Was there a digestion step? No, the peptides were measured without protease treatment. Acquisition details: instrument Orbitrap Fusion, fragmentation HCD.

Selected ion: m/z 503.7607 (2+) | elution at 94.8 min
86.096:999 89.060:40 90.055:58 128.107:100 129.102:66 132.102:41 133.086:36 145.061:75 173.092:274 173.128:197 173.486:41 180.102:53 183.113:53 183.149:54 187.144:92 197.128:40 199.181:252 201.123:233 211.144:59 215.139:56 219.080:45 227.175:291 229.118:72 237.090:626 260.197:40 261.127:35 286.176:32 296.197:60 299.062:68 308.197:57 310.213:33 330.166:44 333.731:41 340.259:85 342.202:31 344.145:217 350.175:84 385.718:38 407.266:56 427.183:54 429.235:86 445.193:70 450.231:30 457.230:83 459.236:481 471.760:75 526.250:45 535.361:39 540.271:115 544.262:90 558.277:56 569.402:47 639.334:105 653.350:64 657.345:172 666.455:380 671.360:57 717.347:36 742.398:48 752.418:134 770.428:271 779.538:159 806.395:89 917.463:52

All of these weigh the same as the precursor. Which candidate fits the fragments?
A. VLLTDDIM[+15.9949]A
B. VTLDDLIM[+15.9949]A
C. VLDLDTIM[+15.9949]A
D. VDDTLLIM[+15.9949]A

Selected: B, VTLDDLIM[+15.9949]A. Matched b and y ions per candidate: 6 for A, 10 for B, 6 for C and 7 for D.

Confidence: 99%
Assignments: 86.096 [Imm-L/I], 90.055 [y1], 173.092 [y2-CH4SO], 173.128 [a2], 183.113 [b2-H2O], 187.144 [int TL-CO], 197.128 [int TL-H2O], 199.181 [int LI-CO], 201.123 [b2], 215.139 [int TL], 219.080 [y2-H2O], 227.175 [int LI], 229.118 [int LD], 237.090 [y2], 261.127 [int IM[+15.9949]], 286.176 [y3-CH4SO], 296.197 [b3-H2O], 330.166 [int TLD], 342.202 [int DLI], 344.145 [int LDD], 350.175 [y3], 429.235 [b4], 445.193 [int TLDD], 457.230 [int LDDL], 471.760 [p-CH4SO^2], 526.250 [b5-H2O], 544.262 [b5], 639.334 [b6-H2O], 657.345 [b6], 742.398 [y7-CH4SO], 752.418 [b7-H2O], 770.428 [b7], 806.395 [y7], 917.463 [b8]